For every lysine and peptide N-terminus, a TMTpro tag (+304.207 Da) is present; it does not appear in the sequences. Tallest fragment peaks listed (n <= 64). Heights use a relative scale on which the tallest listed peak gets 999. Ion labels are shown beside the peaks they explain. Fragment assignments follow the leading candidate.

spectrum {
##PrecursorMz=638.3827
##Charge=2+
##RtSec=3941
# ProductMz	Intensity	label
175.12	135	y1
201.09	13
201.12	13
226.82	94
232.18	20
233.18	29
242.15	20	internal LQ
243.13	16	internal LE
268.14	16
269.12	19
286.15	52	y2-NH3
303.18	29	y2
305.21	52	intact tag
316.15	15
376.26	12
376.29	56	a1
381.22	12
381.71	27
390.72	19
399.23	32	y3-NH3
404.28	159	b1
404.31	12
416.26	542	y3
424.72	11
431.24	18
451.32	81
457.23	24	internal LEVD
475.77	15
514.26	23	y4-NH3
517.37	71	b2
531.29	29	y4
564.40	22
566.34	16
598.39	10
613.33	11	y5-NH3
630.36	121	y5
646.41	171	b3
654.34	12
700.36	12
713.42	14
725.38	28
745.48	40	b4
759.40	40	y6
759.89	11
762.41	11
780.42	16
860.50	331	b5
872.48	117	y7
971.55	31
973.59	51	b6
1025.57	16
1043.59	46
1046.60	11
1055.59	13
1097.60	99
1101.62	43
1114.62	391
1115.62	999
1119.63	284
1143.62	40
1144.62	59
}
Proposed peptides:
1) VLEVDLQR	0.99
PTMs: only the fixed ones | Molecular formula: C50[13C]7H99N13[15N]2O17 | Mass error: -0.8 ppm | Intensity explained: 45% | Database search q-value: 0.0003 | Residues whose order the peaks leave open: none

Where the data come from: Proteolytic enzyme: trypsin. Acquisition was done on Orbitrap Fusion Lumos.